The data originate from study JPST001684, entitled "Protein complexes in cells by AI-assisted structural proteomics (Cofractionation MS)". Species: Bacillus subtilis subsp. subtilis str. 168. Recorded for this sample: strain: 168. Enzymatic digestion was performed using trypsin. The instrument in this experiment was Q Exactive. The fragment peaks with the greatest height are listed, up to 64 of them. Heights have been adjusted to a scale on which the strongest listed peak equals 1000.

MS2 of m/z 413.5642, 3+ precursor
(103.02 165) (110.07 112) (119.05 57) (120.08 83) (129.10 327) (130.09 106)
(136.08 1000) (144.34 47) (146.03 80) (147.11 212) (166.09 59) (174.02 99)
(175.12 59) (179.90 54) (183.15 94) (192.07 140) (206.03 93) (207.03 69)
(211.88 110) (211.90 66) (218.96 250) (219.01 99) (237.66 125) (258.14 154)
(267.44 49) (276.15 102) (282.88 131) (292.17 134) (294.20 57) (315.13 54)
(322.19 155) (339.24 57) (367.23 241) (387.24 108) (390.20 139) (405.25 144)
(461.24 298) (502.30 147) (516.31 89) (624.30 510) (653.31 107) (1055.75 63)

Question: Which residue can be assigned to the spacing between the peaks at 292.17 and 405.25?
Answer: The difference is 113.08, which corresponds to leucine or isoleucine (L/I), residue mass 113.08.

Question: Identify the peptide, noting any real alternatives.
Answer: YKLPIYANEK
Chance of being right: 99%

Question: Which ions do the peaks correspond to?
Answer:
129.10,y1-H2O
130.09,y1-NH3
136.08,imm. Y
147.11,y1
258.14,y2-H2O
276.15,y2
292.17,b2
315.13,internal ANE
387.24,b3-H2O
390.20,y3
405.25,b3
461.24,y4
502.30,b4
624.30,y5

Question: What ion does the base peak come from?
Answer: Peak at m/z 136.08, assigned imm. Y: the immonium ion of tyrosine.